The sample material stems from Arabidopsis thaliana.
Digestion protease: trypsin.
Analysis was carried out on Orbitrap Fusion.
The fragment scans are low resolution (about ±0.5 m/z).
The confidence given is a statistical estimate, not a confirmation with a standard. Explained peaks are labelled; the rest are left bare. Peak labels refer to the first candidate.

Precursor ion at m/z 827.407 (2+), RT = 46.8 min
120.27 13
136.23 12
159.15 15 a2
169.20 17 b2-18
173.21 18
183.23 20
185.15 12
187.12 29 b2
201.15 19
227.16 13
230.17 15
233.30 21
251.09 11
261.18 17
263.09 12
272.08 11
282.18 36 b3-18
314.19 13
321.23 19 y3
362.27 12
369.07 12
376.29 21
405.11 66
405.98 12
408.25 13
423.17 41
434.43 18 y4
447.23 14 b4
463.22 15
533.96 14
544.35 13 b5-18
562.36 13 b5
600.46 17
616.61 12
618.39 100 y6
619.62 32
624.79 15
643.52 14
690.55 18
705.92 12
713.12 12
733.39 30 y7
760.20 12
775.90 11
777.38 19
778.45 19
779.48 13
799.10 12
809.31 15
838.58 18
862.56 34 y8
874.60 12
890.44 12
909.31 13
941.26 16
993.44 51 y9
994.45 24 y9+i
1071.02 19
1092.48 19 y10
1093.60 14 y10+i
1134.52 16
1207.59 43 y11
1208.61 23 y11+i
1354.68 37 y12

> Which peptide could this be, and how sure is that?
{"VSLFDVMEDPSLSSK": "99%"}